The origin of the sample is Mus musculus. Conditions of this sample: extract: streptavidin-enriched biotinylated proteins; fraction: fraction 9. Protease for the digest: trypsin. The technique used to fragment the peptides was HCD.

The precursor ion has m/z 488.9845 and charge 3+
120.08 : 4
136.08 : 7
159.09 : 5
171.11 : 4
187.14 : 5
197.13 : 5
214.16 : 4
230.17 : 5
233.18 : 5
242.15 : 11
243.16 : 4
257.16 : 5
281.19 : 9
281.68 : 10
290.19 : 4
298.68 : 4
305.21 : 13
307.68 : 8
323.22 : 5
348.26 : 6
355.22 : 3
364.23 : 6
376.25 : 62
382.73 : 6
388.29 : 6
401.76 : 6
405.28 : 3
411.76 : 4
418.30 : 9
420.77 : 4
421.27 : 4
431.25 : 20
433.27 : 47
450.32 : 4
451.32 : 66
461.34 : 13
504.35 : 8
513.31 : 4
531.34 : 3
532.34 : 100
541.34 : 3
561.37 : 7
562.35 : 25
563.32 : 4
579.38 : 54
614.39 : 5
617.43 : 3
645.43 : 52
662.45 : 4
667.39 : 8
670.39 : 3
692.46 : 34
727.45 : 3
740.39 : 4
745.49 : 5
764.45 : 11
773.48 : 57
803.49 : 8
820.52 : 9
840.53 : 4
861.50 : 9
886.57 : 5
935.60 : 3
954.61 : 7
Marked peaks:
451.32: y1
579.38: y2
290.19: y2++
692.46: y3
820.52: y4
433.27: b1
532.34: b2
645.43: b3
773.48: b4
886.57: b5
561.37: y2-H2O
562.35: y2-NH3
281.68: y2-NH3++
803.49: y4-NH3
405.28: a1
504.35: a2
617.43: a3
745.49: a4
214.16: LQ-CO internal
242.15: LQ internal
305.21: tag ion
Potential peptides: {"[TMTpro]-QVLQIQK[TMTpro]": "almost certain, 98%"}
Modifications: a TMTpro tag on the N-terminus and a TMTpro tag on K7 | Chemical formula: C54[13C]14H119N13[15N]4O17 | Theoretical neutral mass: 1463.9321 Da | Share of listed intensity explained: 63% | Backbone bonds with an ion: 6 of 6 | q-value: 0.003 | Species: Mus musculus | Measured neutral mass: 1463.932 Da | Order taken from the database: none